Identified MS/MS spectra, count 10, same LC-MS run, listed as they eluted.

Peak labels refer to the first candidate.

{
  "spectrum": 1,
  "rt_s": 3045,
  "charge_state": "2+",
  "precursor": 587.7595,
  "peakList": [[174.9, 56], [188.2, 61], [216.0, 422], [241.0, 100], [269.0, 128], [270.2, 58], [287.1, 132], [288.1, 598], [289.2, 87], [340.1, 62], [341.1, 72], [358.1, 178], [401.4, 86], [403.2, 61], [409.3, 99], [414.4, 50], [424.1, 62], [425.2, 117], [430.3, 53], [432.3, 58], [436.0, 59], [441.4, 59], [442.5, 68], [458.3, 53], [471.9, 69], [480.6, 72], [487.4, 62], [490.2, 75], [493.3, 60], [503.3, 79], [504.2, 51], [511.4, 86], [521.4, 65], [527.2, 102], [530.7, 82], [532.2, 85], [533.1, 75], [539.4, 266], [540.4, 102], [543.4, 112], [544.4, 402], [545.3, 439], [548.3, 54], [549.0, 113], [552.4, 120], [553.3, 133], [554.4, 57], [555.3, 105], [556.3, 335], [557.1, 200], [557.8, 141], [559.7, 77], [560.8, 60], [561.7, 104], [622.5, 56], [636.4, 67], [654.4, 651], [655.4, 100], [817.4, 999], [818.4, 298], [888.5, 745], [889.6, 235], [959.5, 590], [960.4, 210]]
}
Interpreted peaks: 425.2 (y3 +YSR) | 539.4 (y4 +N) | 654.4 (y5 +D) | 817.4 (y6 +Y) | 409.3 (y6++) | 888.5 (y7 +A) | 959.5 (y8 +A) | 216.0 (b2 +NT) | 287.1 (b3 +A) | 358.1 (b4 +A) | 269.0 (b3-H2O) | 340.1 (b4-H2O) | 341.1 (b4-NH3) | 503.3 (b5-H2O) | 188.2 (a2) | 493.3 (a5) | 540.4 (y4 13C) | 655.4 (y5 13C) | 818.4 (y6 13C) | 889.6 (y7 13C) | 960.4 (y8 13C)
Interpretation: NTAAYDNYSR
Match confidence: secure, 99%

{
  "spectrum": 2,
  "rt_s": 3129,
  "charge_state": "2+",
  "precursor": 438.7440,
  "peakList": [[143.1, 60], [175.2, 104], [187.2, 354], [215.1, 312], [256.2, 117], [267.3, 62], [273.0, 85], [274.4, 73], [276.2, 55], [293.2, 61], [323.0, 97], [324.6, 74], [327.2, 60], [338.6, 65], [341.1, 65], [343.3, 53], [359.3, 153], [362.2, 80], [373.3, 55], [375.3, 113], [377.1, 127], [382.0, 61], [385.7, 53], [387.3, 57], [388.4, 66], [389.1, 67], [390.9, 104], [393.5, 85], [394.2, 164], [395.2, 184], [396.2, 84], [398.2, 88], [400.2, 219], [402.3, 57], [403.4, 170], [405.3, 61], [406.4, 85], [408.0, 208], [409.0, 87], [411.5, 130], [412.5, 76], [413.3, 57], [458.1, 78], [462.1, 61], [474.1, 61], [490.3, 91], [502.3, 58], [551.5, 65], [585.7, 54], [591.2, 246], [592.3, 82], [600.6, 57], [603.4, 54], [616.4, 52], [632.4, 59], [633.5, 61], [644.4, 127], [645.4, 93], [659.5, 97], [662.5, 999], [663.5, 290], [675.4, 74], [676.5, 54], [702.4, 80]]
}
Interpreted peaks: 175.2 (y1 +R) | 276.2 (y2 +T) | 375.3 (y3 +V) | 490.3 (y4 +D) | 591.2 (y5 +T) | 662.5 (y6 +A) | 215.1 (b2 +TL) | 387.3 (b4 +AT) | 502.3 (b5 +D) | 702.4 (b7 +VT) | 644.4 (y6-H2O) | 187.2 (a2) | 592.3 (y5 13C) | 663.5 (y6 13C)
Interpretation: TLATDVTR
Match confidence: secure, 99%

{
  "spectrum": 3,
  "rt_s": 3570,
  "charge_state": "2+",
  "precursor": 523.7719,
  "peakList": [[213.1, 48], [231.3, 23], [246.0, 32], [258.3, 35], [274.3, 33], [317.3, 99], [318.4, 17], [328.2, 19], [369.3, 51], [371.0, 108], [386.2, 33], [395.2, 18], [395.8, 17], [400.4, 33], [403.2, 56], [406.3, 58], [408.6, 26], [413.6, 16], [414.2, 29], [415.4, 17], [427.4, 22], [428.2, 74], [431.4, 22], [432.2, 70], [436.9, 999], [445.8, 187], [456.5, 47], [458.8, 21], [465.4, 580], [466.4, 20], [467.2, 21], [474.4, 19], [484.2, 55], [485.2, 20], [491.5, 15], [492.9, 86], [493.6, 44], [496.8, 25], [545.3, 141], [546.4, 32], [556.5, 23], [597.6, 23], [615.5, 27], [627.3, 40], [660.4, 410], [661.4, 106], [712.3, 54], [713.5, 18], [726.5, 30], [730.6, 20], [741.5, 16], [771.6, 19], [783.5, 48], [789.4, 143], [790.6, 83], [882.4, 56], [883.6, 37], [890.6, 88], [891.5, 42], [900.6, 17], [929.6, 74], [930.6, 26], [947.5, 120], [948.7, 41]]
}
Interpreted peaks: 317.3 (y3 +AVK) | 432.2 (y4 +D) | 545.3 (y5 +I) | 660.4 (y6 +D) | 789.4 (y7 +E) | 890.6 (y8 +T) | 445.8 (y8++) | 947.5 (y9 +G) | 258.3 (b3 +VGT) | 414.2 (y4-H2O) | 436.9 (y8-H2O++) | 929.6 (y9-H2O) | 465.4 (y9-H2O++) | 369.3 (b4-H2O) | 484.2 (b5-H2O) | 712.3 (b7-H2O) | 882.4 (b9-H2O) | 485.2 (b5-H2O 13C) | 546.4 (y5 13C) | 661.4 (y6 13C) | 713.5 (b7-H2O 13C) | 790.6 (y7 13C) | 891.5 (y8 13C)
Interpretation: VGTEDIDAVK
Match confidence: secure, 99%

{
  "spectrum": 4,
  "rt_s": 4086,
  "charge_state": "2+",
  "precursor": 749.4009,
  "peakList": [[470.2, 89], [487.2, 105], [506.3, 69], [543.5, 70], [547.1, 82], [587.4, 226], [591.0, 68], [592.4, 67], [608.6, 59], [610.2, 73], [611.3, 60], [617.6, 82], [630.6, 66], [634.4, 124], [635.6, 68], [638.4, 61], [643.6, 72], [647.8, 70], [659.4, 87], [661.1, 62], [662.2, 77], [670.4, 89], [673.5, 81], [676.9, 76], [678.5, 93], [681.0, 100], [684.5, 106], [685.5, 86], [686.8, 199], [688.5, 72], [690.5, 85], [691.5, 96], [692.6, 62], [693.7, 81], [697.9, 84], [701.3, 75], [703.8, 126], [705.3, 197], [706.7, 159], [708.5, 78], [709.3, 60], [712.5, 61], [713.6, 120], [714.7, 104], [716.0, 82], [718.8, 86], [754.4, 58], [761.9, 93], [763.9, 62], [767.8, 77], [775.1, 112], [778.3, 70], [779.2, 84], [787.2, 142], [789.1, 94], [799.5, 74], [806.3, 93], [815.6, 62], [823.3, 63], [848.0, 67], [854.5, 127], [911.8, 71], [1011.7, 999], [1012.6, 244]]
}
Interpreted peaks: 587.4 (y5) | 1011.7 (y9) | 487.2 (b5) | 470.2 (b5-NH3)
Interpretation: VSNGEPEVVTTIPR
Match confidence: probable, 90%

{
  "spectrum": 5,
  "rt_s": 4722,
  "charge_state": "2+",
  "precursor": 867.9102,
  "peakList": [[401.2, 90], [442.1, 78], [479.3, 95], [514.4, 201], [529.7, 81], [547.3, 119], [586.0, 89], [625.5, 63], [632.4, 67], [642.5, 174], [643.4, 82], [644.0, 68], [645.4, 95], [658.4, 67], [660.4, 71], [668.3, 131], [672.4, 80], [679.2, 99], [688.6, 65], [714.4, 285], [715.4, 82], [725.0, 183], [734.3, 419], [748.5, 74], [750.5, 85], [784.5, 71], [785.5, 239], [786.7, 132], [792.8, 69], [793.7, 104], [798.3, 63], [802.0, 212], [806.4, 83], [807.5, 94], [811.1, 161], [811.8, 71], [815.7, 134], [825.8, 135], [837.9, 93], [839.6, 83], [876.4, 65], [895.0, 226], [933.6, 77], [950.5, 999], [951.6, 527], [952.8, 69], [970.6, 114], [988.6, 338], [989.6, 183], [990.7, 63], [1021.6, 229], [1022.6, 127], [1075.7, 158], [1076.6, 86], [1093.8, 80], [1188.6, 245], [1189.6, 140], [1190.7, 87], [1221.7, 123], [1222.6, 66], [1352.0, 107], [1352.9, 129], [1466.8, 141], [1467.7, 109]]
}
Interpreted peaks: 547.3 (y4) | 988.6 (b10) | 1188.6 (b12 +SL) | 1466.8 (b14 +YD) | 734.3 (b14++) | 815.7 (b15++ +Y) | 970.6 (b10-H2O) | 632.4 (a7) | 642.5 (b7-H2O or y5-H2O) | 1075.7 (y9 or b11) | 989.6 (b10 13C) | 1189.6 (b12 13C) | 1467.7 (b14 13C)
Interpretation: LASASDDKSISLYDYS
Match confidence: secure, 99%

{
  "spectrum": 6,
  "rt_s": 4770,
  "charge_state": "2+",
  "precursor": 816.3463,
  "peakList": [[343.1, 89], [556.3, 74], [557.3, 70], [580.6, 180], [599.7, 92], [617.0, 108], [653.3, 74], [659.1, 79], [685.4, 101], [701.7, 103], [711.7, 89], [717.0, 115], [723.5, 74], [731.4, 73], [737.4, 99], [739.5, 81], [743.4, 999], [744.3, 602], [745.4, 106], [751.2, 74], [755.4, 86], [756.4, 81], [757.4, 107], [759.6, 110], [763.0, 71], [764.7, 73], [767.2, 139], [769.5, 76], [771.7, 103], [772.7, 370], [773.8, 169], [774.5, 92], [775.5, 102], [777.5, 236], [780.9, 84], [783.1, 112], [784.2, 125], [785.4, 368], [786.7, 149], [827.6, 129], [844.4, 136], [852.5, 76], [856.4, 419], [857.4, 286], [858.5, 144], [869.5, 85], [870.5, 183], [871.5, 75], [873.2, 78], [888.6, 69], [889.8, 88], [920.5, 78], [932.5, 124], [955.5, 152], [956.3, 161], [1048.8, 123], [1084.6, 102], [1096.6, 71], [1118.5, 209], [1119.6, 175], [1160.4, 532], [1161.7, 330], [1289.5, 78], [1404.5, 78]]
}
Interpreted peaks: 556.3 (y4) | 785.4 (y6 +ND) | 932.5 (y7 +M(ox)) | 1160.4 (y9 +PM) | 1289.5 (y10 +E) | 1404.5 (y11 +D) | 343.1 (b3 +IND) | 653.3 (y5-H2O)
Interpretation: INDEPMM(ox)NDSFFR
Match confidence: probable, 85%

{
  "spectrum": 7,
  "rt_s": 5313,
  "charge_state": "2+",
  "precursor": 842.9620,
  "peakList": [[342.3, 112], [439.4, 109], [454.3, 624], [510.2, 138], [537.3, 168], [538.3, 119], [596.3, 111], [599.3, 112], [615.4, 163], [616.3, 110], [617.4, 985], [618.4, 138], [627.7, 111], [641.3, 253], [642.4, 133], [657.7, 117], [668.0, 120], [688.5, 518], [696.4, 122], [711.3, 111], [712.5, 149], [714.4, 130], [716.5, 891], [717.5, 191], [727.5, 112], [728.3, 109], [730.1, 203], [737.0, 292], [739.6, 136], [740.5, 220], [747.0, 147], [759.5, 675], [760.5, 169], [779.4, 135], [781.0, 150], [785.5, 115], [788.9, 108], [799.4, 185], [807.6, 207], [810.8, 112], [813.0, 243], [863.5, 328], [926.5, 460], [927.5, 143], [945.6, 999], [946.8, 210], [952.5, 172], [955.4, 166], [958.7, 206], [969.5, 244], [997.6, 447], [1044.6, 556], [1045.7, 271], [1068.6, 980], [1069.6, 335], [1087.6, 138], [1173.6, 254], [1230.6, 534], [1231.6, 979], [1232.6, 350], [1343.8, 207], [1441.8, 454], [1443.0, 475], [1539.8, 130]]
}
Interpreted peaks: 454.3 (y4) | 617.4 (y5 +Y) | 688.5 (y6 +A) | 759.5 (y7 +A) | 945.6 (y9 +DA) | 1044.6 (y10 +V) | 1173.6 (y11 +E) | 1230.6 (y12 +G) | 1343.8 (y13 +L) | 737.0 (y14++ +E) | 342.3 (b3 +VIE) | 641.3 (b6 +LGE) | 740.5 (b7 +V) | 926.5 (b9 +DA) | 997.6 (b10 +A) | 1068.6 (b11 +A) | 1231.6 (b12 +Y) | 1441.8 (b14 +PL) | 599.3 (y5-H2O) | 712.5 (a7) | 618.4 (y5 13C) | 642.4 (b6 13C) | 760.5 (y7 13C) | 946.8 (y9 13C) | 1045.7 (y10 13C) | 1069.6 (b11 13C) | 1232.6 (b12 13C)
Interpretation: VIELGEVDAAAYPLPK
Match confidence: secure, 99%

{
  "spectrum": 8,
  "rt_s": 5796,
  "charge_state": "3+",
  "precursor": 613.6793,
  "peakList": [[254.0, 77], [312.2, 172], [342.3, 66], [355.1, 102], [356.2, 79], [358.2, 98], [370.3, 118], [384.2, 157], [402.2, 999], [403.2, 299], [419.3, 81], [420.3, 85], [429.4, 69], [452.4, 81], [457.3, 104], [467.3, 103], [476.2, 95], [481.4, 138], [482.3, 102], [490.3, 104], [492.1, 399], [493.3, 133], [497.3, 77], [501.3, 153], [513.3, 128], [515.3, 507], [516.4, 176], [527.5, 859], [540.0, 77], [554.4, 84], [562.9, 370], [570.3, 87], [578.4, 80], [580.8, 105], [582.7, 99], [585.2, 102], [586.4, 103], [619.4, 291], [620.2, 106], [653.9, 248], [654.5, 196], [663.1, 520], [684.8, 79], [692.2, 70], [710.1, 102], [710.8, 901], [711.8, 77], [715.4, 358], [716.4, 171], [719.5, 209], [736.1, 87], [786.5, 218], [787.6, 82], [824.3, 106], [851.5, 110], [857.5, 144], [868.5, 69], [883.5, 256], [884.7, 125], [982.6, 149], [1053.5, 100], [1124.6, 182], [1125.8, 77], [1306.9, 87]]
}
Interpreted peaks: 402.2 (y4) | 515.3 (y5 +L) | 715.4 (y7 +LS) | 786.5 (y8 +A) | 857.5 (y9 +A) | 429.4 (y9++) | 692.2 (y14++) | 370.3 (b5) | 457.3 (b6 +S) | 554.4 (b7 +P) | 883.5 (b10 +SEL) | 982.6 (b11 +V) | 492.1 (b11++) | 1053.5 (b12 +A) | 527.5 (b12++) | 1124.6 (b13 +A) | 562.9 (b13++) | 619.4 (b14++ +L) | 663.1 (b15++ +S) | 719.5 (b16++ +L) | 384.2 (y4-H2O) | 497.3 (y5-H2O) | 653.9 (b15-H2O++) | 710.8 (b16-H2O++) | 403.2 (y4 13C) | 516.4 (y5 13C) | 716.4 (y7 13C) | 787.6 (y8 13C) | 884.7 (b10 13C)
Interpretation: LGGAASPSELVAALSLPASK
Match confidence: probable, 90%

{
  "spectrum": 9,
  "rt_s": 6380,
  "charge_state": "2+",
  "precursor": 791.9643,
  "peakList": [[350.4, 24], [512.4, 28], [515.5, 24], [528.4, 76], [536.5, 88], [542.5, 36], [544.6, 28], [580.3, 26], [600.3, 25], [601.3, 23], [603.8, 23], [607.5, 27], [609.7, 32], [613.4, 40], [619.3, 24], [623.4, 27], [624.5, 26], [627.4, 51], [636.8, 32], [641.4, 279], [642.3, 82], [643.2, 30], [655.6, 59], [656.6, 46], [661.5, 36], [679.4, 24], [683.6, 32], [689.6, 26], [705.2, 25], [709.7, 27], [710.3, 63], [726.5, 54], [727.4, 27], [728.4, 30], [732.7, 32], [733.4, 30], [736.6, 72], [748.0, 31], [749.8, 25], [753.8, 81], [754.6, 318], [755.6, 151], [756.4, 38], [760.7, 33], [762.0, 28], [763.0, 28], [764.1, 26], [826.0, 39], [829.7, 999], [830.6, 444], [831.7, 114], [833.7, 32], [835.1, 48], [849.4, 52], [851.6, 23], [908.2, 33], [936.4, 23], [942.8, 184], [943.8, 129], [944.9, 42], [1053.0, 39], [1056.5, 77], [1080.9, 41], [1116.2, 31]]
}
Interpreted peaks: 536.5 (y4) | 829.7 (y7 +PPV) | 942.8 (y8 +L) | 528.4 (b5) | 641.4 (b6 +I) | 754.6 (b7 +L) | 851.6 (b8 +P) | 736.6 (b7-H2O) | 613.4 (a6) | 642.3 (b6 13C) | 755.6 (b7 13C) | 830.6 (y7 13C) | 943.8 (y8 13C)
Interpretation: AIVDEILPPVFLTR
Match confidence: probable, 90%

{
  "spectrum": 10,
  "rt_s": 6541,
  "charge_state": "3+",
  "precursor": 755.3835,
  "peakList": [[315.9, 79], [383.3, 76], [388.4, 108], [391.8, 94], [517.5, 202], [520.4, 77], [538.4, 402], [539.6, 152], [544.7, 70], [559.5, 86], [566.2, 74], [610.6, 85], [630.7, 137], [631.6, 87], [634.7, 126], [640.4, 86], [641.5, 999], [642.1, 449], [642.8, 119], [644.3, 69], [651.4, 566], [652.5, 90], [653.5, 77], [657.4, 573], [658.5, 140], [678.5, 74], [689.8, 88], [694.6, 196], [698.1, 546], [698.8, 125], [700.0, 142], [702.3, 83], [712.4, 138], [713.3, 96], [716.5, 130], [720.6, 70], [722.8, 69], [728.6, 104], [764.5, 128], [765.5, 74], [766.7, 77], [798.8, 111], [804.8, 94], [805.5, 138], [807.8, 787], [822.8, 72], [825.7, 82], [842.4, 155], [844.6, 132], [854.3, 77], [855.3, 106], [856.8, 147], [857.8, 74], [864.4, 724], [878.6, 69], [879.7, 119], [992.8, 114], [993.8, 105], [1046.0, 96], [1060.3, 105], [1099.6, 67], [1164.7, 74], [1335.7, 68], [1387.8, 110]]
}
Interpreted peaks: 538.4 (y4) | 651.4 (y5 +L) | 764.5 (y6 +L) | 992.8 (y8 +DL) | 1164.7 (y10 +DG) | 720.6 (y12++ +FQ) | 804.8 (y14++ +PA) | 657.4 (b6) | 825.7 (b8 +PA) | 1387.8 (b13) | 694.6 (b13++) | 807.8 (b15++ +LL) | 1046.0 (b19++) | 520.4 (y4-H2O) | 640.4 (b6-NH3) | 855.3 (b16-H2O++) | 539.6 (y4 13C) | 652.5 (y5 13C) | 658.5 (b6 13C) | 765.5 (y6 13C)
Interpretation: NPFGQIPAFQDGDLLLFESR
Match confidence: probable, 85%
Close rivals: NPFGQIPAFQDGDLILFESR (outside chance, 5%)
These differ only by I and L, which have the same mass.

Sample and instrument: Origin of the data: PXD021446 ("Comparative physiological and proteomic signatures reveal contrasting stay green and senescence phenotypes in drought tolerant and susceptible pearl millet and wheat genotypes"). The study's record names Triticum aestivum and [Pennisetum] glaucum subsp. monodii. Comparative physiological and proteomic study of drought stress responses in drought-tolerant and susceptible genotypes of pearl millet (843-22B, ICTP8203) and wheat (White Fife, TRI 5630). Roots, leaves and seeds were collected from well-watered control and drought-stressed plants with four biological replicates per condition to define stay-green and senescence proteome signatures. Experimental condition: extract: total protein, SDS-PAGE pre-fractionated, in-gel tryptic digest. Digestion was done with trypsin. The spectra come from LTQ Orbitrap Elite, and fragmentation was by CID. Low-resolution MS/MS; allow 0.5 m/z on fragment masses.